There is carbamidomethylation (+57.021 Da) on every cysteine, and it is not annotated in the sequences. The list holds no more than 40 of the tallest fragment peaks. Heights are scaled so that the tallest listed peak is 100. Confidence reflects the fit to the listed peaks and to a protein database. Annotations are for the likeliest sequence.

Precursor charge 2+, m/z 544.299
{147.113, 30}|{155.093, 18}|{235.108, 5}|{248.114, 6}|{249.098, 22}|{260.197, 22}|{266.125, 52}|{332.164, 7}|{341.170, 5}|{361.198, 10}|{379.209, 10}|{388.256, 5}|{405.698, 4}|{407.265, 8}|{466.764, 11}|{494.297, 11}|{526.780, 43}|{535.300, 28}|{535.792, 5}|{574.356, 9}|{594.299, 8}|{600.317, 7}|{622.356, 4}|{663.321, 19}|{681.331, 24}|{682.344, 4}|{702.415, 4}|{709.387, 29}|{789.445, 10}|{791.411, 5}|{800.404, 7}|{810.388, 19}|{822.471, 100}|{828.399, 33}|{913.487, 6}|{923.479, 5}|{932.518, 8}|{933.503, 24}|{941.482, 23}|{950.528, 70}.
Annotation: 147.113 y1, 235.108 SF internal, 248.114 b2-H2O, 249.098 b2-NH3, 260.197 y2, 266.125 b2, 332.164 b6-H2O^2, 341.170 b6^2, 361.198 b3-H2O, 379.209 b3, 405.698 b7-H2O^2, 407.265 y3, 466.764 y8-H2O^2, 494.297 y4, 594.299 b5, 622.356 y5, 663.321 b6-H2O, 681.331 b6, 709.387 y6, 800.404 a7, 810.388 b7-H2O, 822.471 y7, 828.399 b7, 913.487 a8, 923.479 b8-H2O, 932.518 y8-H2O, 933.503 y8-NH3, 941.482 b8, 950.528 y8
Call: HQLSQSFLK (confident, 99%)
PTMs: none | Calculated mass: 1086.5822 Da | Backbone bonds with an ion: 8 of 8 | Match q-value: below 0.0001 | Protein: Rho GTPase-activating protein SYDE2 (SYDE2, Q5VT97) | Residues: 324-332 | Order taken from the database: none

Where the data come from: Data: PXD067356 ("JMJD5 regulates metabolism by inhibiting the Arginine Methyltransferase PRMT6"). Species in the dataset: Homo sapiens and Mus musculus. The study asks how the dioxygenase JMJD5 acts on its targets and identifies arginine hydroxylation of ISY1, which then inhibits PRMT6. These runs analyse ISY1 in the presence of wild-type or catalytically dead JMJD5, in triplicate, presumably to detect the JMJD5-dependent hydroxylation. Recorded for this sample: genotype: JMJD5 catalytically dead mutant. Protease for the digest: trypsin. MS instrument: Orbitrap Fusion Lumos | fragmentation: HCD.